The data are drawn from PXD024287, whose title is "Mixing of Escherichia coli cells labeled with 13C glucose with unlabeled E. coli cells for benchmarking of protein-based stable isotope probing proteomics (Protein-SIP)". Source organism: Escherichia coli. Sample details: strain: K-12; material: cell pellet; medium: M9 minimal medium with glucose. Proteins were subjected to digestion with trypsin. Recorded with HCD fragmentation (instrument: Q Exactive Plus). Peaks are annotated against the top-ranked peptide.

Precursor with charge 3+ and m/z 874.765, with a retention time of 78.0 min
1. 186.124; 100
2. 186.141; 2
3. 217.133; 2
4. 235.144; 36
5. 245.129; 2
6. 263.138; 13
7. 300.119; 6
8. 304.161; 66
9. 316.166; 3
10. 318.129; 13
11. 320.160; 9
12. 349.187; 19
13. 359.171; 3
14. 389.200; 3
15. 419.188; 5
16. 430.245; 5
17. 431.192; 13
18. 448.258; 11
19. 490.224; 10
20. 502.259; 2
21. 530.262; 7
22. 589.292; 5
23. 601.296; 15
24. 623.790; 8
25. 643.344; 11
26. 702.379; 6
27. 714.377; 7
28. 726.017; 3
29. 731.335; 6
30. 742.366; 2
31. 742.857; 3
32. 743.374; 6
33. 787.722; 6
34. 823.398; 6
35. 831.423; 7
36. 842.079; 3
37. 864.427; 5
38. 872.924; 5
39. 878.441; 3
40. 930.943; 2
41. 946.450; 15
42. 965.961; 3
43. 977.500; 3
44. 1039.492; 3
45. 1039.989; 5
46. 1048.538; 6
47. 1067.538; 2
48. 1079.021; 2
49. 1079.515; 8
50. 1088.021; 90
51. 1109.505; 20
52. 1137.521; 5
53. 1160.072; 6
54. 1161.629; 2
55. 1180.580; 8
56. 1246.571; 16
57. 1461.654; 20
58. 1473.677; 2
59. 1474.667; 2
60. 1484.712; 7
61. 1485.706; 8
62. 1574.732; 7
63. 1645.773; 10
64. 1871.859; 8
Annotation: y2 +ER = 304.161, y3 +D = 419.188, y4 +A = 490.224, y5 +V = 589.292, y6 +L = 702.379, y7 +E = 831.423, y8 +D = 946.450, y9 +Y = 1109.505, y10 +H = 1246.571, y10(2+) = 623.790, y12 +SQ = 1461.654, y12(2+) = 731.335, y13 +I = 1574.732, y14 +A = 1645.773, y14(2+) = 823.398, y15(2+) +V = 872.924, y17(2+) +AD = 965.961, y18(2+) +F = 1039.492, y19(2+) +P = 1088.021, y21(2+) +GK = 1180.580, b2 +VY = 263.138, b3 +G = 320.160, b4 +K = 448.258, b8 = 878.441, b9 +V = 977.500, b10 +A = 1048.538, b11 +I = 1161.629, b21(2+) = 1160.072, y15-NH3(2+) = 864.427, y19-H2O(2+) = 1079.021, y19-NH3(2+) = 1079.515, b2-H2O = 245.129, b4-H2O = 430.245, a2 = 235.144, internal GK = 186.124, internal PFA = 316.166, internal YGK = 349.187, internal PFAD = 431.192, internal PFADV = 530.262, internal PFADVA = 601.296, y18(2+) isotope = 1039.989
ID: VYGKPFADVAISQHYDELVADER
Reliability: 0.99
Share of listed intensity explained: 84%; Bonds covered: 18 of 22; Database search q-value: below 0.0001; Protein: Ribonucleoside-diphosphate reductase 2 subunit alpha (nrdE, P39452); Measured neutral mass: 2621.273 Da